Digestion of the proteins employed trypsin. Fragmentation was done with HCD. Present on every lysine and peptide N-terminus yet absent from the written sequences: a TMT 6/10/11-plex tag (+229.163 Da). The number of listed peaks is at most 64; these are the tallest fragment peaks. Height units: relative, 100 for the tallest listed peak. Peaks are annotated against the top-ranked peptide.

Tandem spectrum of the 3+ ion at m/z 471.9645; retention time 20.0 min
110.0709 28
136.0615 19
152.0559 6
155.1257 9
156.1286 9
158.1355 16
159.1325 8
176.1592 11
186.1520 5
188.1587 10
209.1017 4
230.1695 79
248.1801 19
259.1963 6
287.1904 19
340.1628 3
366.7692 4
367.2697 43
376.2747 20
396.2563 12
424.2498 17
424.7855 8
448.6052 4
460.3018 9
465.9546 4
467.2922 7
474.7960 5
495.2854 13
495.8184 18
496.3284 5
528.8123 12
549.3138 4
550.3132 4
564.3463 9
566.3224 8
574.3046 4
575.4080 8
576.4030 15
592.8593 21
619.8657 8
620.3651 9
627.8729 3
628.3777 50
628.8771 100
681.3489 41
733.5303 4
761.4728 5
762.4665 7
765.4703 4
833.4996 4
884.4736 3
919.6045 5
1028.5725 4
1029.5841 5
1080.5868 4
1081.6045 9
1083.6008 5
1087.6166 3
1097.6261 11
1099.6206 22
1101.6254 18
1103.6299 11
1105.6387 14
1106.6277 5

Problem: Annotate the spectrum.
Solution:
y1 +K	376.27
y2 +K	733.53
y2++	367.27
y3++ +D	424.79
y4++ +A	460.30
y5++ +A	495.82
y6++ +H	564.35
b1 +G	287.19
b2 +H	424.25
b3 +A	495.29
b4 +A	566.32
b5 +D	681.35
a1	259.20
a2	396.26
a3	467.29
p-H2O+++	465.95
imm H	110.07
intact tag	230.17

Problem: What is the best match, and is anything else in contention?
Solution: GHAADKK
Match confidence: very likely, 90%

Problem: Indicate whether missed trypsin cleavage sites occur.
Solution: Uncut after K6; total 1.

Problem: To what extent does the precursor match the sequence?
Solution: Theory gives m/z 471.9642; the error is then +0.6 ppm.

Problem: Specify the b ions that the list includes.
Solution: b1, b2, b3, b4 and b5.